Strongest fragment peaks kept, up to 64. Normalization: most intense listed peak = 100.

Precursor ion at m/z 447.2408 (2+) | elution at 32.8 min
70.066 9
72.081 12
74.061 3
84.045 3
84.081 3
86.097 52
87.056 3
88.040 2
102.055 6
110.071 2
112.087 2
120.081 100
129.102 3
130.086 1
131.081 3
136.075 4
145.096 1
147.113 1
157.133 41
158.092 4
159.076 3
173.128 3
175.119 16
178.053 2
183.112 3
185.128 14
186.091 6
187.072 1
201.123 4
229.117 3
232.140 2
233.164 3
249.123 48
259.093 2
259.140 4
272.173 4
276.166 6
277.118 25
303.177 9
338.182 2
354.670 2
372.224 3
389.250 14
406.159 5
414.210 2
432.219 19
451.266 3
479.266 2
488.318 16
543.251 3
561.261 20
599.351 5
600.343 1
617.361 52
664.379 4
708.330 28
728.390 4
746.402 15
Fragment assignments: 175.119 = y(1)+, 276.166 = y(2)+, 389.250 = y(3)+, 488.318 = y(4)+, 617.361 = y(5)+, 746.402 = y(6)+, 277.118 = b(2)+, 406.159 = b(3)+, 158.092 = y(1)-NH3+, 259.140 = y(2)-NH3+, 372.224 = y(3)-NH3+, 599.351 = y(5)-H2O+, 728.390 = y(6)-H2O+, 249.123 = a(2)+, 201.123 = int EV-CO, 229.117 = int EV, 259.093 = int EE, 72.081 = imm V, 74.061 = imm T, 84.045 = imm E-H2O, 86.097 = imm L/I, 102.055 = imm E, 112.087 = imm R-NH3, 120.081 = imm F
Interpretation: FEEVLTR, near certain
Calculated mass: 892.4654 Da | Precursor mass error: +1.8 ppm | Intensity explained: 66% | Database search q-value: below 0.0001 | Protein: Ribosome maturation factor RimM (rimM, A0A9R0NTT2) | Stretches of unproven order: none
Further peaks fit a co-eluting peptide: ALFEEAGR (2+, m/z 446.73): 185.128 = b(2)+, 232.140 = y(2)+, 303.177 = y(3)+, 432.219 = y(4)+, 561.261 = y(5)+, 708.330 = y(6)+

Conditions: The sample was taken from Amycolatopsis mediterranei S699. Sample conditions: material: cells. Enzymatic digestion was performed using trypsin. Run on Q Exactive.